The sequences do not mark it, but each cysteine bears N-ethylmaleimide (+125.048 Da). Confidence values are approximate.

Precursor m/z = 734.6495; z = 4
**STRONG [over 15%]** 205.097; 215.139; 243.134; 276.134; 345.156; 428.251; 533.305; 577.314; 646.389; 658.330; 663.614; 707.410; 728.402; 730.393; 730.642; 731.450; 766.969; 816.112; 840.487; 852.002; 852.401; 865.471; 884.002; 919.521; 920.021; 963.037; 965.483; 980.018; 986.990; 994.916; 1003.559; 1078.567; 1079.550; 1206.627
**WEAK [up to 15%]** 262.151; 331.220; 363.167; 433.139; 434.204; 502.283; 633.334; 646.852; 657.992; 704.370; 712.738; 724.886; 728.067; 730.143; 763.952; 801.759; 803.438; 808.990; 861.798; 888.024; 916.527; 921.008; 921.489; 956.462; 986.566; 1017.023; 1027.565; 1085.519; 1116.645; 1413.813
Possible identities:
- [-17.0265]-QAVAHSFQLLQPKEELTEEKLSSALR (90%)
Modified residues: cyclisation to pyroglutamate on the N-terminus
Formula: C130H211N35O42
Mass error: +8.1 ppm
Share of listed intensity explained: 24%
Bond coverage: 9 of 25
Protein: LD21269p (Dmel\CG7182, Q9VSI1)
Protein positions: 65-90
Organism: Drosophila melanogaster
Observed mass: 2934.569 Da
Order not fixed by the main ion series: Q1-A4, S6-Q8, P12-E18, E19-K20, S22-R26
Interpreted peaks: SFQ-H2O internal 345.16; SFQ internal 363.17; y(5) 533.31; y(15)^3 577.31; y(6) 646.39; precursor-H2O^4 730.14; precursor-NH3^4 730.39; precursor-NH3^4+i 730.64; b(21)^3 801.76; y(21)^3 816.11; b(8) 852.40; y(22)^3 861.80; y(15)^2 865.47; b(9) 965.48; b(18)^2 1017.02; b(10) 1078.57; b(11) 1206.63

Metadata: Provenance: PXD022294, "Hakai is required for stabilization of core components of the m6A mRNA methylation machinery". This sample is of Drosophila melanogaster origin. Experimental condition: strain: S2R+; material: cells; silac mix: Hakai knockdown (heavy) vs lacZ control knockdown (light), forward. Cleaved with trypsin. Spectra were recorded on Q Exactive Plus using HCD fragmentation.